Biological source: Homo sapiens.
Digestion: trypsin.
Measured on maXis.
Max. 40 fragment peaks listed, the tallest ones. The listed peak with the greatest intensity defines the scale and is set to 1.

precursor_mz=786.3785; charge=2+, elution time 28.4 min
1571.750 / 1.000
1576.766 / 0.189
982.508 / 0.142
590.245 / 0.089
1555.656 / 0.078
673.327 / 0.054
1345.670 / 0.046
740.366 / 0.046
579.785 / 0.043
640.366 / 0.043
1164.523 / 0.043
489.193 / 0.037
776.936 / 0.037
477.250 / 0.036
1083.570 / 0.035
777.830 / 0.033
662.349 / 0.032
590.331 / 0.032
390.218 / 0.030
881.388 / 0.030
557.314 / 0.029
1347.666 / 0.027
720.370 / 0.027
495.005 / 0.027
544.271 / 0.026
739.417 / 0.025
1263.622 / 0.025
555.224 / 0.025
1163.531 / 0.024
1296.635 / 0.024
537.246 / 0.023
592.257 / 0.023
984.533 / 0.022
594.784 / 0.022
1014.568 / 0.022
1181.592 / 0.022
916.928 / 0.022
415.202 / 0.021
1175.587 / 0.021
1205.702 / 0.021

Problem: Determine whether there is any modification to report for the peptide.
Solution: Nope.

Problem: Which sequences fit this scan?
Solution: PEFDTPGHTLSWGK (99%)

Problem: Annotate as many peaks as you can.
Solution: precursor (1571.750); y9 (982.508); b5 (590.245); y12^2+ (673.327); y12 (1345.670); b11-18 (1164.523); b4 (489.193); y4 (477.250); y10 (1083.570); y5 (590.331); y3 (390.218); b8 (881.388)

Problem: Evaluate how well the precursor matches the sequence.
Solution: +0.5 ppm, based on a calculated m/z of 786.3781.

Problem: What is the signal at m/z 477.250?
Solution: The m/z 477.250 peak is y4, meaning the last 4 residues (SWGK), charge 1+.

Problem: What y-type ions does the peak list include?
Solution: y3, y4, y5, y9, y10 and y12.